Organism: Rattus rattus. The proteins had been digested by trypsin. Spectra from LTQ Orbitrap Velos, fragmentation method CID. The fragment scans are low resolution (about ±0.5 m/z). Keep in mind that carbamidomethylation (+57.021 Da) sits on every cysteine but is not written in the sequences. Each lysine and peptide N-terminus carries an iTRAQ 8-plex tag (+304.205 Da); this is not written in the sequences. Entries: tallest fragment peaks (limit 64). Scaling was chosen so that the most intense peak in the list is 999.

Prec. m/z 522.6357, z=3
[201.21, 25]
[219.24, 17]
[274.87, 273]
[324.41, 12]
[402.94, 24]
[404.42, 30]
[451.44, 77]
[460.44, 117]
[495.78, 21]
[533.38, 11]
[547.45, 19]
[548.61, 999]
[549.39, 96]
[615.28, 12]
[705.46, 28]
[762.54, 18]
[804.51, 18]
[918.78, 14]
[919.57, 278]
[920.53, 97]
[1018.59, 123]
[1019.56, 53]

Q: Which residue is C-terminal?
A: Lysine (K)

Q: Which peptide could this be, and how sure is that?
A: VEGDVDVPK, probability 0.99

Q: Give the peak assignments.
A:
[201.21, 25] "none"
[219.24, 17] "none"
[274.87, 273] "y(2)++"
[324.41, 12] "none"
[402.94, 24] "b(5)++"
[404.42, 30] "b(1)"
[451.44, 77] "y(1)"
[460.44, 117] "b(6)++"
[495.78, 21] "none"
[533.38, 11] "b(2)"
[547.45, 19] "none"
[548.61, 999] "y(2)"
[549.39, 96] "none"
[615.28, 12] "none"
[705.46, 28] "b(4)"
[762.54, 18] "y(4)"
[804.51, 18] "b(5)"
[918.78, 14] "none"
[919.57, 278] "b(6)"
[920.53, 97] "b(6) isotope"
[1018.59, 123] "b(7)"
[1019.56, 53] "b(7) isotope"

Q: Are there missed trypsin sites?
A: None present.

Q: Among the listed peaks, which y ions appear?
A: y1, y2 and y4.

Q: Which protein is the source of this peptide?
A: Gasdermin A (Gsdma, D3ZA32, Rattus norvegicus), residues 89 to 97.

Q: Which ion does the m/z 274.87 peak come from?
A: What appears at m/z 274.87 is y(2)++, namely the last 2 residues (PK), charge 2+.